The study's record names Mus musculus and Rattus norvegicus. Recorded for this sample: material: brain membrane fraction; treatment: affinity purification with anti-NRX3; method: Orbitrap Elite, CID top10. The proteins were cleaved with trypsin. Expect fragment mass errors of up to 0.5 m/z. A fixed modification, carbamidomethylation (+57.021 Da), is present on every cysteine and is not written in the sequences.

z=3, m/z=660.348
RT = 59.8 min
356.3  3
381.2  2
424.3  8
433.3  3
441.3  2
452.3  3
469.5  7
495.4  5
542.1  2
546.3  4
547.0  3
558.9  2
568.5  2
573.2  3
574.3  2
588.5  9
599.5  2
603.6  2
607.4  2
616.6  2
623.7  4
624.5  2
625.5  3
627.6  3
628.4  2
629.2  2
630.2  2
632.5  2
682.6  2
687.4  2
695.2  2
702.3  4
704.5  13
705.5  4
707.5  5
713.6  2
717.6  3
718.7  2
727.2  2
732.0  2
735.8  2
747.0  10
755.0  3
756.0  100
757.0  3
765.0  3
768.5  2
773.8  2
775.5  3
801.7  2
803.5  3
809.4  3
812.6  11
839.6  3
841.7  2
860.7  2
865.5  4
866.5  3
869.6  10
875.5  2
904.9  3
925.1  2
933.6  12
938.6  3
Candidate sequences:
1. LGANLPCEADVHTLILDK (secure)
Modifications: only the fixed ones | Share of listed intensity explained: 45% | Cleavages seen: 7 of 17 | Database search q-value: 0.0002 | Species: Mus musculus | Neutral mass: 1978.022 Da | Residues the ladder does not order: G2-A3, C7-D10, H12-K18
Peak assignments:
356.3  3 = b4+
381.2  2 = n/a
424.3  8 = n/a
433.3  3 = n/a
441.3  2 = n/a
452.3  3 = n/a
469.5  7 = n/a
495.4  5 = n/a
542.1  2 = n/a
546.3  4 = n/a
547.0  3 = n/a
558.9  2 = n/a
568.5  2 = n/a
573.2  3 = n/a
574.3  2 = n/a
588.5  9 = n/a
599.5  2 = n/a
603.6  2 = n/a
607.4  2 = n/a
616.6  2 = n/a
623.7  4 = n/a
624.5  2 = n/a
625.5  3 = n/a
627.6  3 = n/a
628.4  2 = n/a
629.2  2 = n/a
630.2  2 = n/a
632.5  2 = n/a
682.6  2 = n/a
687.4  2 = n/a
695.2  2 = n/a
702.3  4 = n/a
704.5  13 = n/a
705.5  4 = n/a
707.5  5 = y12++
713.6  2 = n/a
717.6  3 = n/a
718.7  2 = n/a
727.2  2 = n/a
732.0  2 = n/a
735.8  2 = n/a
747.0  10 = n/a
755.0  3 = n/a
756.0  100 = y13++
757.0  3 = n/a
765.0  3 = n/a
768.5  2 = n/a
773.8  2 = n/a
775.5  3 = n/a
801.7  2 = n/a
803.5  3 = n/a
809.4  3 = n/a
812.6  11 = y14++
839.6  3 = y7+
841.7  2 = n/a
860.7  2 = n/a
865.5  4 = n/a
866.5  3 = n/a
869.6  10 = y15++
875.5  2 = n/a
904.9  3 = n/a
925.1  2 = n/a
933.6  12 = y17++
938.6  3 = y8+